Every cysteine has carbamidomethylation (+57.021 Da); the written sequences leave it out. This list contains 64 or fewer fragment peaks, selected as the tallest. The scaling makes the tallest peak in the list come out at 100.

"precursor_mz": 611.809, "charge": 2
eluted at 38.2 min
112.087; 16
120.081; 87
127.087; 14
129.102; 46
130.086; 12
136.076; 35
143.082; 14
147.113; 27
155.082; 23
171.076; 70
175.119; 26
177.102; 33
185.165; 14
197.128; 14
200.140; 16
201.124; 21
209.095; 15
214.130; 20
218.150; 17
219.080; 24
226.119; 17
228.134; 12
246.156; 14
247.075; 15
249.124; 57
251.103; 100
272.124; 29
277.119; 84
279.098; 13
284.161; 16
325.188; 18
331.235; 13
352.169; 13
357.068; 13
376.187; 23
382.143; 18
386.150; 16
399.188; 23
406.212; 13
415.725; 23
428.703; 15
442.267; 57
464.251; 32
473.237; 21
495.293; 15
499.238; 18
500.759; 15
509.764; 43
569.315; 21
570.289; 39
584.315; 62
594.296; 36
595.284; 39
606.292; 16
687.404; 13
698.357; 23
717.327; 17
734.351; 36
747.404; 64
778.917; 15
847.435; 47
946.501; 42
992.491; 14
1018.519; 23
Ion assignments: 120.081: imm F; 129.102: y1-H2O; 130.086: y1-NH3; 147.113: y1; 249.124: a2; 277.119: b2; 376.187: b3; 406.212: y3; 606.292: y5; 717.327: y6-NH3; 734.351: y6; 847.435: y7; 946.501: y8
Plausible peptides:
1) FEVIQEAMQK - 99%
Molecular formula: C54H87N13O17S | Theoretical neutral mass: 1221.6064 Da | Intensity explained: 28% | Backbone bonds with an ion: 6 of 9 | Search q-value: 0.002 | Organism: Homo sapiens | Order not shown by the fragments: F1-E2, E6-A7, M8-Q9

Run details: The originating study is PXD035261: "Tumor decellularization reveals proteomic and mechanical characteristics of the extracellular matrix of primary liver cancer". Source species: Homo sapiens. The proteins had been digested by trypsin. Tandem mass spectra were obtained on Orbitrap Fusion Lumos by means of HCD fragmentation.